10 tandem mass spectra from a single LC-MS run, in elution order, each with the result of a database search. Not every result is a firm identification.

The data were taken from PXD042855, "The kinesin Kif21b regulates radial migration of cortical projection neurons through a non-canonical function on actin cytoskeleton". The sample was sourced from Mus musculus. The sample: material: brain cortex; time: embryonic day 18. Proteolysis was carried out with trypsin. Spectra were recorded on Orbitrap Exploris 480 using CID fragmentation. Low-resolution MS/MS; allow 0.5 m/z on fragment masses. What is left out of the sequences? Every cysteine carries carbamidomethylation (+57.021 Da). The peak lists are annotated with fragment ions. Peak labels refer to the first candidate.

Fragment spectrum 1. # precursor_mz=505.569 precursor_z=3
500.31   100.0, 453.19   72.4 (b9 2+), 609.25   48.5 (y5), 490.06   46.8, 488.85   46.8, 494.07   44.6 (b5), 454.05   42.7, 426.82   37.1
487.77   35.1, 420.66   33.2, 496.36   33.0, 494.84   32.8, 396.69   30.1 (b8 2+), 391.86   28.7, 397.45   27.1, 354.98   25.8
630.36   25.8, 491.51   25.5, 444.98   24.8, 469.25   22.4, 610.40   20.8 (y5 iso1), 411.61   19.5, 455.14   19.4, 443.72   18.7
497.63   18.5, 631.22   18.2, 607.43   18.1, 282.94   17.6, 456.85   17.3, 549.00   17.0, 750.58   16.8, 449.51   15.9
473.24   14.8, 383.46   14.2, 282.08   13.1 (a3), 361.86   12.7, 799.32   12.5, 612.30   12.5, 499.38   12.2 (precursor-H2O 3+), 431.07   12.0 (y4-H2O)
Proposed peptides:
* GHDSPINAICTNSK at M+1 (prob. 30%)
Measured neutral mass: 1513.685 Da (M+1 peak)

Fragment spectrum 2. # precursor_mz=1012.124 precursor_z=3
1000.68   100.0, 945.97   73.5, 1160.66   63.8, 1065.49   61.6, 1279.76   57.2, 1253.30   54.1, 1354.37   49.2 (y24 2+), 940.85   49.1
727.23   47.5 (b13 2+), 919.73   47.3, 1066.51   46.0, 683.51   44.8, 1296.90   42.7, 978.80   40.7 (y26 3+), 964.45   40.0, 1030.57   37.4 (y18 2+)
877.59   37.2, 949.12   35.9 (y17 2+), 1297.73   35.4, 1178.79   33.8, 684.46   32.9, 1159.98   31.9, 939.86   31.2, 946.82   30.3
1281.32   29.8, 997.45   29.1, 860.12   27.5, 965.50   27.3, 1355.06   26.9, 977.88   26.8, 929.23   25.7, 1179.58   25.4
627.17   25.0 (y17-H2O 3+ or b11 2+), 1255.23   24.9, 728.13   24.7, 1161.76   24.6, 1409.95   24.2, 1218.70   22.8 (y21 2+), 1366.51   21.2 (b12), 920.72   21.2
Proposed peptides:
* TPQNSADCTYN[+0.9840]LSSTLTLTSTQ[+0.9840]YNSHK (prob. 35%)
* TPQNSADCTYN[+0.9840]LSSTLTLTSTQYN[+0.9840]SHK (prob. 35%)
* TPQN[+0.9840]SADCTYNLSSTLTLTSTQYNSHK at M+1 (prob. 5%)
Measured neutral mass: 3033.350 Da

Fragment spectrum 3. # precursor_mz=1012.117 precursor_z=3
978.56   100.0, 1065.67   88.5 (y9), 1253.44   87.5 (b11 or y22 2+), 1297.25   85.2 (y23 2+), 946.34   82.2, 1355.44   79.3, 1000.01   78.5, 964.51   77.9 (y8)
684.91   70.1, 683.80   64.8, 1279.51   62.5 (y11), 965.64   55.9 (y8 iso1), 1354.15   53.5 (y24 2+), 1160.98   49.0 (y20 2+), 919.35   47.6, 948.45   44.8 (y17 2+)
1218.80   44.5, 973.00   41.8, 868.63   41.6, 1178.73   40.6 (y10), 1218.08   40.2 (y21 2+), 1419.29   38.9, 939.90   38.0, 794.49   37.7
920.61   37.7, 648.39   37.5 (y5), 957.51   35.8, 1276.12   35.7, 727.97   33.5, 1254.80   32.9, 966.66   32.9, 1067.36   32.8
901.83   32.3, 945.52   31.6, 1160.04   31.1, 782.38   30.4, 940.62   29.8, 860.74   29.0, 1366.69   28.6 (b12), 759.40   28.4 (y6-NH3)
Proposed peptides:
* TPQNSADCTYN[+0.9840]LSSTLTLTSTQYNSHK at M+1 (prob. 35%)
* TPQ[+0.9840]NSADCTYN[+0.9840]LSSTLTLTSTQYNSHK (prob. 30%)
* TPQN[+0.9840]SADCTYN[+0.9840]LSSTLTLTSTQYNSHK (prob. 15%)
Measured neutral mass: 3033.329 Da (M+1 peak)

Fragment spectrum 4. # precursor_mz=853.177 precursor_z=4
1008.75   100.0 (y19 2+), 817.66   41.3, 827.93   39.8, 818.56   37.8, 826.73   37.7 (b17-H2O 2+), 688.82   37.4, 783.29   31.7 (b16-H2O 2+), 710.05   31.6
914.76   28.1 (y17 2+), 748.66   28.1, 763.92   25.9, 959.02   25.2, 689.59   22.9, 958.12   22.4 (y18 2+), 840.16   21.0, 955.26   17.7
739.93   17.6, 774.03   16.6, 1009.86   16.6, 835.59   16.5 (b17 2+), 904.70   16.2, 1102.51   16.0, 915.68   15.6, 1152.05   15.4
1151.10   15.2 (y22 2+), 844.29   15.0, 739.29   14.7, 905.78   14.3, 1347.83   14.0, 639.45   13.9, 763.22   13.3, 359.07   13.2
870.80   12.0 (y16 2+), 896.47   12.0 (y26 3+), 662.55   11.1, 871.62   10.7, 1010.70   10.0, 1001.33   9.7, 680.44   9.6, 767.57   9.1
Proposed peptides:
* QSSGLYSLSSVVSVTSSSQPVTCNVAHP[+15.9949]ATNTK (prob. 15%)
* QSSGLYSLSSVVSVTSSSQP[+15.9949]VTCNVAHPATNTK (prob. 15%)
* QSSGLYSLSSVVSVTSSSQPVTCNVAH[+15.9949]PATNTK (prob. 5%)
The fragments leave the site open.
Measured neutral mass: 3408.679 Da

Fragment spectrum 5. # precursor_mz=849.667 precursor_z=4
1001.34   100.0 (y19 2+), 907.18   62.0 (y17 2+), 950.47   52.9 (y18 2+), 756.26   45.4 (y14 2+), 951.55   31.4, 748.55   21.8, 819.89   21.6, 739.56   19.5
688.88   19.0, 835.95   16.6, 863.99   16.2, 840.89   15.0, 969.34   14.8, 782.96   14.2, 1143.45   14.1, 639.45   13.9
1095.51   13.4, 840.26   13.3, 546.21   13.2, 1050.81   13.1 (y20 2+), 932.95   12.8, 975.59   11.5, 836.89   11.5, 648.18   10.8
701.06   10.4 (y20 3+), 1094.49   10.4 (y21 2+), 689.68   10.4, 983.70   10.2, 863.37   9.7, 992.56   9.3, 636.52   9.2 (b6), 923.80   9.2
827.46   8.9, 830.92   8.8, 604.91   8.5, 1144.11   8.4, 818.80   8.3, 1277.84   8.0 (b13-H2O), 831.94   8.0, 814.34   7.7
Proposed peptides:
* QSSGLYSLSSVVSVTSSSQPVTCNVAHPATN[+0.9840]TK at M+1 (prob. 65%)
* QSSGLYSLSSVVSVTSSSQPVTCN[+0.9840]VAHPATN[+0.9840]TK (prob. 10%)
Measured neutral mass: 3394.639 Da (M+1 peak)

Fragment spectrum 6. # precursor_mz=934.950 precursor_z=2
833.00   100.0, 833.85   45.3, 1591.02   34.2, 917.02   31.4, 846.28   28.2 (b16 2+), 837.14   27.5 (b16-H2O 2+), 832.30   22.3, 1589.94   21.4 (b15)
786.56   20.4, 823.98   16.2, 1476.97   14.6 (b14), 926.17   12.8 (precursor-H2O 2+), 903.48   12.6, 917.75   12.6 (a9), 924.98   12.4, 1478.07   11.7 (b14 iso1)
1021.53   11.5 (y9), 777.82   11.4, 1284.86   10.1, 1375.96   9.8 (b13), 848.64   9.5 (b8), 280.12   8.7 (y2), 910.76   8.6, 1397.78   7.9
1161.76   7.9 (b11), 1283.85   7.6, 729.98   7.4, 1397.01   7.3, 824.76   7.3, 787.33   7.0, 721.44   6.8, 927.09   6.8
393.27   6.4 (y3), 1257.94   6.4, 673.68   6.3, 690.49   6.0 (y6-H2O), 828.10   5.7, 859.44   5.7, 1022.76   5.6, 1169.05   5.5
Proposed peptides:
* ESEGGLFKPTDTLTLTC (prob. 80%)
Measured neutral mass: 1867.885 Da

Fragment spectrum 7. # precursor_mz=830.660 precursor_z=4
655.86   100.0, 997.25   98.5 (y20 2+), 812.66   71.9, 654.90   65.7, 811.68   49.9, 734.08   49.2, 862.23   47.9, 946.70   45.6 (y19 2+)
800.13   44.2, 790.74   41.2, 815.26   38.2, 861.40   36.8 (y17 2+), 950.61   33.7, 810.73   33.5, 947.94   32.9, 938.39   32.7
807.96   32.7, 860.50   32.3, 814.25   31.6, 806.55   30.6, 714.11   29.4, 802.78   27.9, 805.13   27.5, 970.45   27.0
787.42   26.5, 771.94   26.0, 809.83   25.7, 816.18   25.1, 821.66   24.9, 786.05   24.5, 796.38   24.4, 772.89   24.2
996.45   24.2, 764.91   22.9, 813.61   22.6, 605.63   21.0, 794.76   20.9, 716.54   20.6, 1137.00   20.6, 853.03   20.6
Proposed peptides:
* VCAQPDLVNETVTGLPDGAAPTGTEYETLTAK at M+1 (prob. 20%)
* VCAQ[+0.9840]PDLVNETVTGLPDGAAPTGTEYETLTAK (prob. 15%)
* VCAQPDLVN[+0.9840]ETVTGLPDGAAPTGTEYETLTAK (prob. 15%)
Measured neutral mass: 3318.611 Da (M+1 peak)

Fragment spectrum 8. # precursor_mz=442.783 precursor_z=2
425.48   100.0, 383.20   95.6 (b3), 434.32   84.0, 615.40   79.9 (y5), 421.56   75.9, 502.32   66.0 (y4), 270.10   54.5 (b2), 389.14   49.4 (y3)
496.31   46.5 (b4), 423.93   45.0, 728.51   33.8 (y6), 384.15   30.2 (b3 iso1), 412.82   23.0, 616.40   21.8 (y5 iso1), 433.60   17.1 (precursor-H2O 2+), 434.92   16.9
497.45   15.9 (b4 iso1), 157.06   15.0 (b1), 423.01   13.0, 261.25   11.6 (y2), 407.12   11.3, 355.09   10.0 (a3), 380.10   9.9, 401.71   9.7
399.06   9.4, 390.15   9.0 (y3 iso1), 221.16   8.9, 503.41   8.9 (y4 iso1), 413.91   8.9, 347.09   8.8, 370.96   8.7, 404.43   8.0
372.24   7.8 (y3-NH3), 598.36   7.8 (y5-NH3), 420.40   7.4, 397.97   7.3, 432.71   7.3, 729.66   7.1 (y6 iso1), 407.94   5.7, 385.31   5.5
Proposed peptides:
* [+43.0058]-LILLQNK (prob. 90%)
Calculated monoisotopic mass: 883.5491 Da
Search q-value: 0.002
Measured neutral mass: 883.551 Da
Stretches of unproven order: N6-K7

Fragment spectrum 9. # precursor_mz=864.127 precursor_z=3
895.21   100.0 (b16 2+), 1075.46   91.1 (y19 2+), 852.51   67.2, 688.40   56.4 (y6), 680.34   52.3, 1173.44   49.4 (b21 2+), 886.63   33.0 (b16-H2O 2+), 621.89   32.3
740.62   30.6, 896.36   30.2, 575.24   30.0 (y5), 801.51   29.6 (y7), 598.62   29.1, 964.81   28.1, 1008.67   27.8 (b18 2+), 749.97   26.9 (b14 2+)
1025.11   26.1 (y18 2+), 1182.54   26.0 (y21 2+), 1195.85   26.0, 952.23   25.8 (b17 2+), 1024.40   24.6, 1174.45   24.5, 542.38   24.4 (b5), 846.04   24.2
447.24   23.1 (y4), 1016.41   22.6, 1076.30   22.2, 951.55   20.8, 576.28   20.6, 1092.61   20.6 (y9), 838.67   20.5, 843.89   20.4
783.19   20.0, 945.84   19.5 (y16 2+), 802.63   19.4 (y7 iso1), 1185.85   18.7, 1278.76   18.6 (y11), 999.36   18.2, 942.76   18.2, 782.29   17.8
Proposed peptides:
* IITITGTQDQIQN[+0.9840]AQYLLQNSVK (prob. 35%)
* IITITGTQDQ[+0.9840]IQNAQYLLQNSVK (prob. 25%)
* IITITGTQ[+0.9840]DQIQNAQYLLQNSVK (prob. 20%)
* IITITGTQDQIQ[+0.9840]NAQYLLQNSVK (prob. 15%)
The fragments leave the site open.
Measured neutral mass: 2589.359 Da

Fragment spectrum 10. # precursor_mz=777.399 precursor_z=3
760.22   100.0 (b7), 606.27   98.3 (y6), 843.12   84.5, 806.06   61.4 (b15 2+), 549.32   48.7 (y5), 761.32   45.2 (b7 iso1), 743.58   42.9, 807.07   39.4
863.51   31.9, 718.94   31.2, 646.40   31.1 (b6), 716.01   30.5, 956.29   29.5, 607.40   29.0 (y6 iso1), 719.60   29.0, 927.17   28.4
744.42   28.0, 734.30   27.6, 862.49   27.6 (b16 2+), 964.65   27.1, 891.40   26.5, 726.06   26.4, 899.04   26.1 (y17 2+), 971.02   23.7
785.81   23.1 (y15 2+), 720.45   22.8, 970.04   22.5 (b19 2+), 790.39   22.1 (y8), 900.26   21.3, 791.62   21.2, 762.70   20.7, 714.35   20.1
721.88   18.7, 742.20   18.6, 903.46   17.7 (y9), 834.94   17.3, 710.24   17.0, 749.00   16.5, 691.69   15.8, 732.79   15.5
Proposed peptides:
* NFSAIINPPQACILAIGASEDK at M+1 (prob. 35%)
* NFSAIINPPQ[+0.9840]ACILAIGASEDK (prob. 30%)
* NFSAIIN[+0.9840]PPQACILAIGASEDK (prob. 15%)
Measured neutral mass: 2329.175 Da (M+1 peak)